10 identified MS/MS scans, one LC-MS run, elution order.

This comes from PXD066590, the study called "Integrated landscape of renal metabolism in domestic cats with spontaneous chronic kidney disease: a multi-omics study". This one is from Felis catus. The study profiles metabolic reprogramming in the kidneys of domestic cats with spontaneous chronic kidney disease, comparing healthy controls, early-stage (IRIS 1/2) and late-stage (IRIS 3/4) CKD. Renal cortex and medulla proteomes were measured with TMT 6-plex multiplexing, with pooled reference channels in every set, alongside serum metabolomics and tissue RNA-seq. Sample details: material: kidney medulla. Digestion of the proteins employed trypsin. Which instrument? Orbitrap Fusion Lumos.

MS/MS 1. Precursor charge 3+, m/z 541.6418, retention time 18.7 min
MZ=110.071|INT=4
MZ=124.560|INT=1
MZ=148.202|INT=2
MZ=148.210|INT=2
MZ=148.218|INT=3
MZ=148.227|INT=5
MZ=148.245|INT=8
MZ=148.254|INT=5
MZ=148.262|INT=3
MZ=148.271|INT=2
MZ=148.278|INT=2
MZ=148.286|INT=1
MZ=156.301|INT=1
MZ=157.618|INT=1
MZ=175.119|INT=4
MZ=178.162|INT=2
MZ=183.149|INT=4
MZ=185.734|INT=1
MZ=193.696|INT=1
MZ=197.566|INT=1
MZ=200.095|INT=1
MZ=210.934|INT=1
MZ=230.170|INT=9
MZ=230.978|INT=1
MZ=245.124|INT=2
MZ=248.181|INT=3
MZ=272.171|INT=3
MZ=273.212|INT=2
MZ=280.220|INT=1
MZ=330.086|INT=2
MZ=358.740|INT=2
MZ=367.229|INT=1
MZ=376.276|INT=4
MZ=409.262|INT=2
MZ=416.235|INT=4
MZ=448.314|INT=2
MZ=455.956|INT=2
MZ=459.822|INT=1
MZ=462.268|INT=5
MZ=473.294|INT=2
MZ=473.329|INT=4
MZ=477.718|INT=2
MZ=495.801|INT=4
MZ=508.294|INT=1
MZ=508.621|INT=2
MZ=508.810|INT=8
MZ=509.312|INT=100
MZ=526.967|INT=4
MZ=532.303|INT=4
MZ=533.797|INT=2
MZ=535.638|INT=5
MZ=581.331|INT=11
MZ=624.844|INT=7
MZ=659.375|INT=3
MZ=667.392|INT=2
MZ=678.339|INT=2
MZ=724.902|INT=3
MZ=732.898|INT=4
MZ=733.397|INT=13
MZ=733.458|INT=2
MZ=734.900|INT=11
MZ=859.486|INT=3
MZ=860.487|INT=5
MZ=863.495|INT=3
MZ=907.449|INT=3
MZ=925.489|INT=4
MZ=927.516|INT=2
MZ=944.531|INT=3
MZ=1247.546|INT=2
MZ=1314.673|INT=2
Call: [+229.1629]-K[+229.1629]ETQTDSISR [probable]
Ions assigned: 175.119 is y1; 462.268 is y4; 678.339 is y6; 907.449 is y8; 358.740 is b2 2+; 409.262 is b3 2+; 473.294 is b4 2+; 581.331 is b6 2+; 624.844 is b7 2+; 724.902 is b9 2+; 245.124 is y2-NH3; 535.638 is parent-H2O 3+; 230.170 is whole tag

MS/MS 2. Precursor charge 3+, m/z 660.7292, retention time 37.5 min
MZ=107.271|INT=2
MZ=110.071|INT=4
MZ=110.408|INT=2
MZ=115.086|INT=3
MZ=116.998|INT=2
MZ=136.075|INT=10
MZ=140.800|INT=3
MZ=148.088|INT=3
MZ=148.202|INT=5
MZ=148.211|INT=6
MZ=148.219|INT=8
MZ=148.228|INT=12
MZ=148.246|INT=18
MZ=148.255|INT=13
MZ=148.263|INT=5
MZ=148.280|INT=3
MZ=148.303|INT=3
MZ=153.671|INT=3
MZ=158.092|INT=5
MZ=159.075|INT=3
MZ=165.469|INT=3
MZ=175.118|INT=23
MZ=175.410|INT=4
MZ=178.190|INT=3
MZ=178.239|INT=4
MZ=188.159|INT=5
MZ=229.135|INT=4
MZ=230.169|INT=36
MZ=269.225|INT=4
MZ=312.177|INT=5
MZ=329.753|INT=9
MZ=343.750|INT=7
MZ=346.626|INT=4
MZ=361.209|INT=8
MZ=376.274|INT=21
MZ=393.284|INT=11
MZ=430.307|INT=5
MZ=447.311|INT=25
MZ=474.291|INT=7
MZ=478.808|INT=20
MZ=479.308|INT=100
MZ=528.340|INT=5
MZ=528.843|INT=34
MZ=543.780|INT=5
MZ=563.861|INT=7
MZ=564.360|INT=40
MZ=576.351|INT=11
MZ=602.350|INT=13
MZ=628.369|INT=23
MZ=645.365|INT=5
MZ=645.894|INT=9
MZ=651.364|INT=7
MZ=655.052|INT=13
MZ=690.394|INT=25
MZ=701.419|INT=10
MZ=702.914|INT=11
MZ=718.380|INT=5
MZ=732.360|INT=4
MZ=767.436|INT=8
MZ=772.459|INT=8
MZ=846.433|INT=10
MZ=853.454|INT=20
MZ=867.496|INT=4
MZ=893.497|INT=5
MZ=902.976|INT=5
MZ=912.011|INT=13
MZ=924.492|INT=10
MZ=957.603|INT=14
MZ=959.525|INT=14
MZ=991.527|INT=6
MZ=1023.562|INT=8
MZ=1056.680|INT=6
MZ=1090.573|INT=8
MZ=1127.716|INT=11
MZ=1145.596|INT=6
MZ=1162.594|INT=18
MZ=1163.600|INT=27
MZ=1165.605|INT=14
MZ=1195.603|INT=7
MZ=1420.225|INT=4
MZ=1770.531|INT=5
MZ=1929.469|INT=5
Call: [+229.1629]-K[+229.1629]VVGDVAYNEAK[+229.1629] [secure]
Ions assigned: 376.274 is y1; 447.311 is y2; 576.351 is y3; 690.394 is y4; 853.454 is y5; 924.492 is y6; 1023.562 is y7; 1195.603 is y9; 343.750 is b2 2+; 393.284 is b3 2+; 957.603 is b5; 479.308 is b5 2+; 1056.680 is b6; 528.843 is b6 2+; 1127.716 is b7; 564.360 is b7 2+; 645.894 is b8 2+; 702.914 is b9 2+; 767.436 is b10 2+; 655.052 is parent-NH3 3+; 136.075 is imm Y; 230.169 is whole tag

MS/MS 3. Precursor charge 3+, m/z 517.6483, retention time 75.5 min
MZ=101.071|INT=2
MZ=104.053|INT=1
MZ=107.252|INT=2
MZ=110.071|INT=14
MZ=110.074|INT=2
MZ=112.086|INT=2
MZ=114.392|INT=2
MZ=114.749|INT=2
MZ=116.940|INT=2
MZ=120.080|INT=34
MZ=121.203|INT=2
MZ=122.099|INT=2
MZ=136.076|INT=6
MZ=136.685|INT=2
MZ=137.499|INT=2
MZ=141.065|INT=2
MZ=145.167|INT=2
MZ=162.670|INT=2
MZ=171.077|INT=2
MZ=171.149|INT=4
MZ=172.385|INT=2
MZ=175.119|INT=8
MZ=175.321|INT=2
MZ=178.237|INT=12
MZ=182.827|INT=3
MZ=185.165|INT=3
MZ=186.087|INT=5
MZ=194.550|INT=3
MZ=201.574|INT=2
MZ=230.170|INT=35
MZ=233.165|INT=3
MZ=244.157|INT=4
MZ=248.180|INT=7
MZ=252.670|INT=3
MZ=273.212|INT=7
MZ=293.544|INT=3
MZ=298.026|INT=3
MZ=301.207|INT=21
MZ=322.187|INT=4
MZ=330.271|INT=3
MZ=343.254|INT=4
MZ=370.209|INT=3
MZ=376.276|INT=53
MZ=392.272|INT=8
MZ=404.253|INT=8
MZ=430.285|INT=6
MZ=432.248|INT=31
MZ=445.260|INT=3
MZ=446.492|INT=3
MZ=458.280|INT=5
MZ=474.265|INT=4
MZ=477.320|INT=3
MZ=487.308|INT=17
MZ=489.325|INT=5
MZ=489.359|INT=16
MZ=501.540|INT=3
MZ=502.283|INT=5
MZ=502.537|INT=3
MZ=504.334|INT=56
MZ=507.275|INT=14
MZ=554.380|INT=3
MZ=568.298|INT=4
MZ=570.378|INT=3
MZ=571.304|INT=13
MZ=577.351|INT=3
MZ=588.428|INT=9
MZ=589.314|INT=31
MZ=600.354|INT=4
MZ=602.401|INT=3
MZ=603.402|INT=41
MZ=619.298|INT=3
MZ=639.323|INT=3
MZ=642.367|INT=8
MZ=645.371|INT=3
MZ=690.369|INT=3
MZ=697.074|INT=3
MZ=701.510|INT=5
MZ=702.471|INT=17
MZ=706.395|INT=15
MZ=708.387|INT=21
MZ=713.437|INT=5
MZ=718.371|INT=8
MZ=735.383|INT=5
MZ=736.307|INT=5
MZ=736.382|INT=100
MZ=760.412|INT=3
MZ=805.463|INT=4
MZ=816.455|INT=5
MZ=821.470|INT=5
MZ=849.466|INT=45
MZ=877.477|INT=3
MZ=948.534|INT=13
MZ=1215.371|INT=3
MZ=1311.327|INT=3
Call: [+229.1629]-GASGSFIVVQK[+229.1629] [secure]
Ions assigned: 376.276 is y1; 504.334 is y2; 252.670 is y2 2+; 603.402 is y3; 702.471 is y4; 445.260 is b3; 502.283 is b4; 589.314 is b5; 736.382 is b6; 849.466 is b7; 948.534 is b8; 487.308 is y2-NH3; 244.157 is y2-NH3 2+; 571.304 is b5-H2O; 718.371 is b6-H2O; 708.387 is a6; 821.470 is a7; 101.071 is imm Q; 120.080 is imm F; 230.170 is whole tag

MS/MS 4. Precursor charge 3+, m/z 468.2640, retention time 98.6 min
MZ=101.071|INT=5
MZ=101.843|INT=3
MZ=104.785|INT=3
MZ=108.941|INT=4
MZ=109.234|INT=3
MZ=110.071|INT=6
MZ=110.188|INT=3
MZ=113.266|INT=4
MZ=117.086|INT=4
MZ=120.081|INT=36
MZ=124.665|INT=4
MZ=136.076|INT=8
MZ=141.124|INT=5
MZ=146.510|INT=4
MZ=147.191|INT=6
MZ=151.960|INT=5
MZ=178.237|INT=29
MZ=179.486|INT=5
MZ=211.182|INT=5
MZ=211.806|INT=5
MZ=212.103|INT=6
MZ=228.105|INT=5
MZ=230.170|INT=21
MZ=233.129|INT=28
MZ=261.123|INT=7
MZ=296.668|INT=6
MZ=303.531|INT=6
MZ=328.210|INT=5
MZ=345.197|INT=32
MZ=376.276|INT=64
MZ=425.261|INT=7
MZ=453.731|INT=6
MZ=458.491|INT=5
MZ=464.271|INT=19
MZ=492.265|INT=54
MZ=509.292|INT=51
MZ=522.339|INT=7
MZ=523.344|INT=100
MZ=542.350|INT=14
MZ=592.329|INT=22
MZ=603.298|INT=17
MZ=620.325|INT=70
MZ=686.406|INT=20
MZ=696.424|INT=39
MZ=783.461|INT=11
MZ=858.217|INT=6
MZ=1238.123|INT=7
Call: [+229.1629]-DFQPYFK[+229.1629] [secure]
Ions assigned: 376.276 is y1; 523.344 is y2; 686.406 is y3; 783.461 is y4; 345.197 is b1; 492.265 is b2; 620.325 is b3; 603.298 is b3-NH3; 464.271 is a2; 592.329 is a3; 233.129 is int PY-CO; 261.123 is int PY; 101.071 is imm Q; 120.081 is imm F; 136.076 is imm Y; 230.170 is whole tag

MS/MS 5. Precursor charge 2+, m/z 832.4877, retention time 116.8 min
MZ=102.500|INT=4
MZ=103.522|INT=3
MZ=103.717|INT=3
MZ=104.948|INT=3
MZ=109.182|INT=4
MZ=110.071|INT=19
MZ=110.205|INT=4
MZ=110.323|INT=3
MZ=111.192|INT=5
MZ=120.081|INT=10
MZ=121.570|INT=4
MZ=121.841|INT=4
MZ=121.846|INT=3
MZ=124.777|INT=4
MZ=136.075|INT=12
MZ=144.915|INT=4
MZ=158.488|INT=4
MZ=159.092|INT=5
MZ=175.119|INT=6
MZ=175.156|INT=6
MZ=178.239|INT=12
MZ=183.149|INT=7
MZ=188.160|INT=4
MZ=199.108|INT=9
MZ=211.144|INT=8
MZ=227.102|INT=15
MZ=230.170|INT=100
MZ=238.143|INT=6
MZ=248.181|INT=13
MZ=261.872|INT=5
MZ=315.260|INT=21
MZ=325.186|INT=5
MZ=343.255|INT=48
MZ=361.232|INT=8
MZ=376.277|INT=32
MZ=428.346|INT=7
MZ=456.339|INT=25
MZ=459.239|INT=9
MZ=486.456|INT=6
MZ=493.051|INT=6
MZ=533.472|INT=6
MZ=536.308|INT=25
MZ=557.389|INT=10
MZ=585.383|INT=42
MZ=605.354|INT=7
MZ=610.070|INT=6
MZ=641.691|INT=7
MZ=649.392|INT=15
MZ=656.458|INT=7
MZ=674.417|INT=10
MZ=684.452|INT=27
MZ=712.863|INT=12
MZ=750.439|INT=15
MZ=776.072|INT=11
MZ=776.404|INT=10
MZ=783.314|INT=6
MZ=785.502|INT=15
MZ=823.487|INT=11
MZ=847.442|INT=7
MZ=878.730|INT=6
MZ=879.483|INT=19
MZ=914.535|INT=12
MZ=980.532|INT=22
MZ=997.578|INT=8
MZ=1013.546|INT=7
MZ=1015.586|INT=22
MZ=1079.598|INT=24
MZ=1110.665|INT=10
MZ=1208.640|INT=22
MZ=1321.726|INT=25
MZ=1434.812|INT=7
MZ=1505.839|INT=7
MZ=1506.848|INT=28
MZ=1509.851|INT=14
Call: [+229.1629]-LIEVTETIC[+57.0215]K[+229.1629] [secure]
Ions assigned: 376.277 is y1; 536.308 is y2; 649.392 is y3; 750.439 is y4; 879.483 is y5; 980.532 is y6; 1079.598 is y7; 1208.640 is y8; 1321.726 is y9; 343.255 is b1; 456.339 is b2; 585.383 is b3; 684.452 is b4; 785.502 is b5; 914.535 is b6; 1015.586 is b7; 997.578 is b7-H2O; 1110.665 is b8-H2O; 315.260 is a1; 428.346 is a2; 557.389 is a3; 656.458 is a4; 823.487 is parent-H2O 2+; 230.170 is whole tag

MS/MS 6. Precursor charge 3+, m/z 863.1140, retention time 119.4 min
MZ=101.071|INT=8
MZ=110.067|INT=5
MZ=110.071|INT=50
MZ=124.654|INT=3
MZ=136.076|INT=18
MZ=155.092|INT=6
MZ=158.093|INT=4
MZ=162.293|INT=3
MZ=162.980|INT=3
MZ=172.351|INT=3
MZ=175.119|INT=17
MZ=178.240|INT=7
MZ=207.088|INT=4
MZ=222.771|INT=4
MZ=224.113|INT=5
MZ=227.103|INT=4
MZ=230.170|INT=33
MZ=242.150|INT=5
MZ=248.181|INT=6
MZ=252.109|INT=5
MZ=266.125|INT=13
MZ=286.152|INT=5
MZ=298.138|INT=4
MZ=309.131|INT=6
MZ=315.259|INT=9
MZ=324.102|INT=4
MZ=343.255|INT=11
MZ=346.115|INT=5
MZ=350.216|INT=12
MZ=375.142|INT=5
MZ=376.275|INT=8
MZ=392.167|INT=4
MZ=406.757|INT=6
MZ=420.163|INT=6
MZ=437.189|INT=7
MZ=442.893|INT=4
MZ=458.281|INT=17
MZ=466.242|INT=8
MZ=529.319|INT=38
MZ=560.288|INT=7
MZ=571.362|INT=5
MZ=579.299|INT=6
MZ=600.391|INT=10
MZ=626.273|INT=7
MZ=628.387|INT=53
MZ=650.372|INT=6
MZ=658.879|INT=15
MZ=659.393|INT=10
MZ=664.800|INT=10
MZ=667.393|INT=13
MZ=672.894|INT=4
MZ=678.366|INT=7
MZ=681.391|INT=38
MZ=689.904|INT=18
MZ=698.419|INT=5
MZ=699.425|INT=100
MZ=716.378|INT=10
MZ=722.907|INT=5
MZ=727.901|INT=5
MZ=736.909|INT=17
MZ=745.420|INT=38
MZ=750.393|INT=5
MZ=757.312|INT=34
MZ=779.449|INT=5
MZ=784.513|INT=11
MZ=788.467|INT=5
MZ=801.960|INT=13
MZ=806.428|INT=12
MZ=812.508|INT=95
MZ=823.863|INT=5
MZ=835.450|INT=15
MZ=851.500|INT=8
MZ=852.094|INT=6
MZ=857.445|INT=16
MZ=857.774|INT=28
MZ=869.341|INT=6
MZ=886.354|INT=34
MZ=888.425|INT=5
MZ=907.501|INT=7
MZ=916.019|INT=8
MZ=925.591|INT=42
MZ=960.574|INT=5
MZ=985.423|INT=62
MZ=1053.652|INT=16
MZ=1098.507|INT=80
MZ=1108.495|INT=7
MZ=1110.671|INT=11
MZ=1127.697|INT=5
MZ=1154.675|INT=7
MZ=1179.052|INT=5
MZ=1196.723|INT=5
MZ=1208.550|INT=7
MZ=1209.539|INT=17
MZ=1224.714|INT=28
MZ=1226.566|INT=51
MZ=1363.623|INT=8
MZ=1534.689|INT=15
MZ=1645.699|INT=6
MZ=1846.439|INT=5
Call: [+229.1629]-LGEVALLQGNHQIVEMC[+57.0215]YQR [secure]
Ions assigned: 175.119 is y1; 466.242 is y3; 626.273 is y4; 757.312 is y5; 886.354 is y6; 985.423 is y7; 1098.507 is y8; 1226.566 is y9; 1363.623 is y10; 1534.689 is y12; 888.425 is y14 2+; 343.255 is b1; 529.319 is b3; 628.387 is b4; 699.425 is b5; 812.508 is b6; 925.591 is b7; 1053.652 is b8; 1110.671 is b9; 1224.714 is b10; 681.391 is b11 2+; 745.420 is b12 2+; 801.960 is b13 2+; 851.500 is b14 2+; 916.019 is b15 2+; 158.093 is y1-NH3; 286.152 is y2-NH3; 1208.550 is y9-H2O; 1209.539 is y9-NH3; 736.909 is b12-NH3 2+; 907.501 is b15-NH3 2+; 315.259 is a1; 600.391 is a4; 784.513 is a6; 1196.723 is a10; 857.445 is parent-NH3 3+; 224.113 is int NH-CO; 242.150 is int LQ; 252.109 is int NH; 266.125 is int HQ; 309.131 is int GNH; 324.102 is int C[+57.0215]Y; 437.189 is int QGNH; 101.071 is imm Q; 110.071 is imm H; 136.076 is imm Y; 230.170 is whole tag; 857.774 is parent-NH3 3+ isotope

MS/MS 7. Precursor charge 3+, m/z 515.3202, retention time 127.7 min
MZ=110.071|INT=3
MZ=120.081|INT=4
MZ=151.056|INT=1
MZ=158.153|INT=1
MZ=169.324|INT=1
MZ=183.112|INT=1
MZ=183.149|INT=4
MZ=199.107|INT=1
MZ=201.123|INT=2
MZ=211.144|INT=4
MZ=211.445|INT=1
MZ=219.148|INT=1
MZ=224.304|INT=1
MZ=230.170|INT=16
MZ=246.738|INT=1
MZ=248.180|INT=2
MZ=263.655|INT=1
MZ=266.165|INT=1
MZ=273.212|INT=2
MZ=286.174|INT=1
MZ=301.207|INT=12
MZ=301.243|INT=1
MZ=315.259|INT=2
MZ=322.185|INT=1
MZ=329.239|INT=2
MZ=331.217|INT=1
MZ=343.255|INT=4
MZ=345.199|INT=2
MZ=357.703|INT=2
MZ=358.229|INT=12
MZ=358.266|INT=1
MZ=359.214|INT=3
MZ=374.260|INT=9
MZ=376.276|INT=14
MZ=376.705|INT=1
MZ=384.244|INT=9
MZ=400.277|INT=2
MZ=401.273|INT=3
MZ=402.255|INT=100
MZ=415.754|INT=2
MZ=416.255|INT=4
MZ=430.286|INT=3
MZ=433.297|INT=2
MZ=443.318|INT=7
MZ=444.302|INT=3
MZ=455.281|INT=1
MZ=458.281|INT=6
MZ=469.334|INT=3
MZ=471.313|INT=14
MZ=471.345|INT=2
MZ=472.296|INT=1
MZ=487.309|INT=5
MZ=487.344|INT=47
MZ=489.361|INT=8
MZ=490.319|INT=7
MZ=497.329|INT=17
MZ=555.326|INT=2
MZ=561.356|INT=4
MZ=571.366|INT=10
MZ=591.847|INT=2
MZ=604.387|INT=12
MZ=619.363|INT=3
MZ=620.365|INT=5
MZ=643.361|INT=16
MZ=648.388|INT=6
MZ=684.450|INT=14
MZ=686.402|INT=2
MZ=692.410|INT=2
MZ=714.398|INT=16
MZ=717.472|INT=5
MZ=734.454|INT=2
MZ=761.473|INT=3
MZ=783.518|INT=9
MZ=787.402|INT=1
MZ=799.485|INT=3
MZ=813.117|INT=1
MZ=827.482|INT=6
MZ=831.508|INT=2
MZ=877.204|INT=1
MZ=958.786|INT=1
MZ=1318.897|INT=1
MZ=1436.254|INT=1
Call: [+229.1629]-LGQDALLDLK[+229.1629] [secure]
Ions assigned: 376.276 is y1; 489.361 is y2; 604.387 is y3; 717.472 is y4; 343.255 is b1; 400.277 is b2; 643.361 is b4; 714.398 is b5; 827.482 is b6; 358.266 is y1-H2O; 315.259 is a1; 686.402 is a5; 799.485 is a6; 230.170 is whole tag

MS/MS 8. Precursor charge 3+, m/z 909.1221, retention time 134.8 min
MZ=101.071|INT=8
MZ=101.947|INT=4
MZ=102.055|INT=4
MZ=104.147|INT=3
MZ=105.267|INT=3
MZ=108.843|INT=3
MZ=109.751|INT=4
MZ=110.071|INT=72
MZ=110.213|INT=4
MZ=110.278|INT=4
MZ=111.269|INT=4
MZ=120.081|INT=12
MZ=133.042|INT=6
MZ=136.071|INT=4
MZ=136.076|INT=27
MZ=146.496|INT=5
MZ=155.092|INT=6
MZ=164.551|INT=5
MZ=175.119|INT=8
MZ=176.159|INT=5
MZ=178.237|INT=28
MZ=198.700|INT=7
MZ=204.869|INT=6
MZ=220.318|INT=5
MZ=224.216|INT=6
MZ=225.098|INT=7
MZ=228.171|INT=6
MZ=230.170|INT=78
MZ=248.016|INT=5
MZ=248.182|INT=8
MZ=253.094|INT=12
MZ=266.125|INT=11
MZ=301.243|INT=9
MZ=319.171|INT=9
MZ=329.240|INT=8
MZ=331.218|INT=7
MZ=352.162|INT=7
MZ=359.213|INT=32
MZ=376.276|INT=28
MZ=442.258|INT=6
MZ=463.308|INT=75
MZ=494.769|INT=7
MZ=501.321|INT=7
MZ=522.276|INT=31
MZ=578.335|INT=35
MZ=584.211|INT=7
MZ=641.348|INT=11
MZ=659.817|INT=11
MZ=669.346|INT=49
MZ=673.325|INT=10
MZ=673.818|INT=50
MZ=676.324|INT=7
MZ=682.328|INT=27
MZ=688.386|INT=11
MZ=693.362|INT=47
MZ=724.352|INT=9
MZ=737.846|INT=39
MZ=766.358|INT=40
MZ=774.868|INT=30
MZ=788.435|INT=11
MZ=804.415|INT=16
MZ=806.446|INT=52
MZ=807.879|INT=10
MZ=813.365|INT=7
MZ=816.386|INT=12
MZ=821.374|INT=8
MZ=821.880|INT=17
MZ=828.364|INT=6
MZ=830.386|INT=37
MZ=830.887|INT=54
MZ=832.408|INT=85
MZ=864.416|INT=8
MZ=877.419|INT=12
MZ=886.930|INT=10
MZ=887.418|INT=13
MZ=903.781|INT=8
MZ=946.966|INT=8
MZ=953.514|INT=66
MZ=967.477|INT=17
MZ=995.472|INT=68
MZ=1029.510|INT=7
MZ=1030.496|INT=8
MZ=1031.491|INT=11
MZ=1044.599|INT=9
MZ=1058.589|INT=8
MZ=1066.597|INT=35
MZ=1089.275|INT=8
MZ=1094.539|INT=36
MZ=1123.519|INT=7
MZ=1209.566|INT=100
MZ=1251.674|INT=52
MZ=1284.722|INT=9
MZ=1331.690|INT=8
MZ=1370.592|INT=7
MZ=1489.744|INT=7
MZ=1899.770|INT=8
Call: [+229.1629]-EYFYYVDHQGQLFLDDSK[+229.1629] [secure]
Ions assigned: 376.276 is y1; 463.308 is y2; 578.335 is y3; 693.362 is y4; 806.446 is y5; 953.514 is y6; 1066.597 is y7; 1251.674 is y9; 359.213 is b1; 522.276 is b2; 669.346 is b3; 832.408 is b4; 995.472 is b5; 1094.539 is b6; 1209.566 is b7; 673.818 is b8 2+; 737.846 is b9 2+; 766.358 is b10 2+; 830.386 is b11 2+; 886.930 is b12 2+; 788.435 is y5-H2O; 821.374 is b11-H2O 2+; 821.880 is b11-NH3 2+; 1123.519 is b16-NH3 2+; 331.218 is a1; 641.348 is a3; 804.415 is a4; 967.477 is a5; 225.098 is int DH-CO; 253.094 is int DH; 266.125 is int HQ; 352.162 is int VDH; 101.071 is imm Q; 102.055 is imm E; 110.071 is imm H; 120.081 is imm F; 136.076 is imm Y; 230.170 is whole tag; 830.887 is b11 2+ isotope

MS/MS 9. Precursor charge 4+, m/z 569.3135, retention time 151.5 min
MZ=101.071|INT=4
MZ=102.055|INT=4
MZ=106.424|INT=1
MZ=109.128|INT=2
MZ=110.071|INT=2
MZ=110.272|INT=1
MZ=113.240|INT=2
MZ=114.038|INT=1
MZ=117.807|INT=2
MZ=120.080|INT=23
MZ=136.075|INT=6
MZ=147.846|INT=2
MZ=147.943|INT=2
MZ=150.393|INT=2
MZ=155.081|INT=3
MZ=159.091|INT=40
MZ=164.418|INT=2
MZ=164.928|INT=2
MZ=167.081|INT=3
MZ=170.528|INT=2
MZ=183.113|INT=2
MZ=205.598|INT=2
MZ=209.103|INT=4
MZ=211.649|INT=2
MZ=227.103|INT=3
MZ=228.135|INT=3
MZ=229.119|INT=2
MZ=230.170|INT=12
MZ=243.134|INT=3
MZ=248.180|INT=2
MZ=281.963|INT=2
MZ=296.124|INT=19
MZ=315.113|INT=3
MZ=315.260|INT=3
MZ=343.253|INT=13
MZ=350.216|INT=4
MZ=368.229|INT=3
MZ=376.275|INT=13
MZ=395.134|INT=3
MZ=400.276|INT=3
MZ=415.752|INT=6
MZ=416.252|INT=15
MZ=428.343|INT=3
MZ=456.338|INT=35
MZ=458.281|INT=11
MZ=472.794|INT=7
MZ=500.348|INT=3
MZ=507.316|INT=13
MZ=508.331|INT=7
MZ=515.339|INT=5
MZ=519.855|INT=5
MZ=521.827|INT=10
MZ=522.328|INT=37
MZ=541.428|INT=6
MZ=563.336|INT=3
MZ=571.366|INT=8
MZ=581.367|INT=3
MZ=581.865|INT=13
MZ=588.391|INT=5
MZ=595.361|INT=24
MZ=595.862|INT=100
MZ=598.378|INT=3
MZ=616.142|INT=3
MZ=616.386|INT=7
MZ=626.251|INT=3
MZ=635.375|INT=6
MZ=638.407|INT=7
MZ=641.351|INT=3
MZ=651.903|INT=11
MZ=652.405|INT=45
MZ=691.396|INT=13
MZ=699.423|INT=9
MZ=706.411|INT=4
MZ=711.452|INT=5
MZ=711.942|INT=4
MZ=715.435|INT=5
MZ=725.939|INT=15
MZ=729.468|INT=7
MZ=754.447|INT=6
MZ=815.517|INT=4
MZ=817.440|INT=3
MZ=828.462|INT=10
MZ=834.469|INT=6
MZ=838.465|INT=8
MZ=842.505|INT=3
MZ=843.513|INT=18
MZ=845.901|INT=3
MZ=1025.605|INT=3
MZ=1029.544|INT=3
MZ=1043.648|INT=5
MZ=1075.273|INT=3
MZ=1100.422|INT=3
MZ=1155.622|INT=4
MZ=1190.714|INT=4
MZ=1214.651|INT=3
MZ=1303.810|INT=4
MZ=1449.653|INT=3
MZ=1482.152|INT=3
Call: [+229.1629]-VDLQEINNWVQAQMK[+229.1629] [probable]
Ions assigned: 376.275 is y1; 507.316 is y2; 635.375 is y3; 706.411 is y4; 834.469 is y5; 1155.622 is b8; 817.440 is y5-NH3; 101.071 is imm Q; 102.055 is imm E; 159.091 is imm W; 230.170 is whole tag

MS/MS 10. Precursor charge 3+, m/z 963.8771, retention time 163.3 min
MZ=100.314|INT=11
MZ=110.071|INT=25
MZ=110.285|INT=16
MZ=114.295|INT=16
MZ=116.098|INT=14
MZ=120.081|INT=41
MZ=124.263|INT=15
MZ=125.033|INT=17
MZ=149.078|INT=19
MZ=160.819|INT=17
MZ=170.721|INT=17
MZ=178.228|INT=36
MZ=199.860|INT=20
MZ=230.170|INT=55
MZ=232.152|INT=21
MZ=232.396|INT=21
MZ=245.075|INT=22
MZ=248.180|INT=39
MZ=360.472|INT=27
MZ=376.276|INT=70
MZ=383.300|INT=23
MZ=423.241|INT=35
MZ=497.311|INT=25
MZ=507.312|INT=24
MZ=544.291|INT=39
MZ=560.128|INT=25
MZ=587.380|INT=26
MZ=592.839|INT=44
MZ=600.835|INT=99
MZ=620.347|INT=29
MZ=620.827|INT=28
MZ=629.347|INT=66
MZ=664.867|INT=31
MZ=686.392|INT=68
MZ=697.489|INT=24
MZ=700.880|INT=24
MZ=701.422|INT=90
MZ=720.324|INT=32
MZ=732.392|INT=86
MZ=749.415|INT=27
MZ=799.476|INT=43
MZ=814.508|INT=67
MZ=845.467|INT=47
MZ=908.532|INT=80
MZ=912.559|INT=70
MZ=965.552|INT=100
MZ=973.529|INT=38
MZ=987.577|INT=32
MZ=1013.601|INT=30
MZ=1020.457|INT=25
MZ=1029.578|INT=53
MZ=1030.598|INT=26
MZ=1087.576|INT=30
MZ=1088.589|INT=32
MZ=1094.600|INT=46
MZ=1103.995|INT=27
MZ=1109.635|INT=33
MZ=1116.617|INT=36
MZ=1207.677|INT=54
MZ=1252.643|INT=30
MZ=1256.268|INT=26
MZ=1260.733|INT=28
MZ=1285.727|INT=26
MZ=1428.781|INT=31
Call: [+229.1629]-GMGSGLLQNLGAAVAILEGPGPVQGVVR [probable]
Ions assigned: 908.532 is y9; 965.552 is y10; 1094.600 is y11; 1207.677 is y12; 732.392 is b6; 845.467 is b7; 973.529 is b8; 1087.576 is b9; 230.170 is whole tag; 1088.589 is b9 isotope